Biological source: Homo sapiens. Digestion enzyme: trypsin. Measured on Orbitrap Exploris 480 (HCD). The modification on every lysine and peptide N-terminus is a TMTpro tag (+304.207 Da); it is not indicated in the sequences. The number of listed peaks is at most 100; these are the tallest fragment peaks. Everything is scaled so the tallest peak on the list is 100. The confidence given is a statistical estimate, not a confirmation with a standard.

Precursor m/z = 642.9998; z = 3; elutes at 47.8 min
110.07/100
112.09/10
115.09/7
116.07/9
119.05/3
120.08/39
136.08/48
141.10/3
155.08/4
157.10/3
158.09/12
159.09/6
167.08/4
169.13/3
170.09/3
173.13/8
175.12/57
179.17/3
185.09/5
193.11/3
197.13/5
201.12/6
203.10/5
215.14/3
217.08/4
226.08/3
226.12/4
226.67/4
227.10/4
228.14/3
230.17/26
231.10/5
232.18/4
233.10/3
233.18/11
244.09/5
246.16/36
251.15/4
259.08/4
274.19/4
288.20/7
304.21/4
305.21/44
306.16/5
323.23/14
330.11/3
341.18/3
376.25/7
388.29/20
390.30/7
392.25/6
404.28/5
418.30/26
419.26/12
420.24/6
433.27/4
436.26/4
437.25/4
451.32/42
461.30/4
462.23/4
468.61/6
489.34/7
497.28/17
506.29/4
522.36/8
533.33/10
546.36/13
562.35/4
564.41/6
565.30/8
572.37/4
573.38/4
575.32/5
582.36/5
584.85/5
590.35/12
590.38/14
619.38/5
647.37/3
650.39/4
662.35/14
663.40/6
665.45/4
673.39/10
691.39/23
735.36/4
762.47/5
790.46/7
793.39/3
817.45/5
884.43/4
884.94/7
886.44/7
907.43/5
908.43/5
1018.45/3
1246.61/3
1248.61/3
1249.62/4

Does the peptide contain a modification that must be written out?
Yes. On the peptide: deamidation on N2.

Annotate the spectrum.
y1	175.12
y2	246.16
y4	462.23
y5	575.32
y6	662.35
y7	793.39
y8	907.43
b1	418.30
b2	533.33
b3	590.35
b4	691.39
b5	790.46
y1-NH3	158.09
b4-H2O	673.39
b9-NH3	1248.61
a1	390.30
a3	562.35
a4	663.40
a5	762.47
imm R-NH3	112.09
cleaved tag	305.21
y8 iso1	908.43
b9-NH3 iso1	1249.62

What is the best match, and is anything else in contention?
IN(deam)GTVTENMSLTDAR (99%)

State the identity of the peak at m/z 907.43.
Assignment for m/z 907.43: y8, i.e. the last 8 residues (NMSLTDAR), charge 1+.

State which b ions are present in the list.
b1, b2, b3, b4 and b5.

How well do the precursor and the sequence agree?
The error is +4.5 ppm, given a calculated m/z of 642.9969.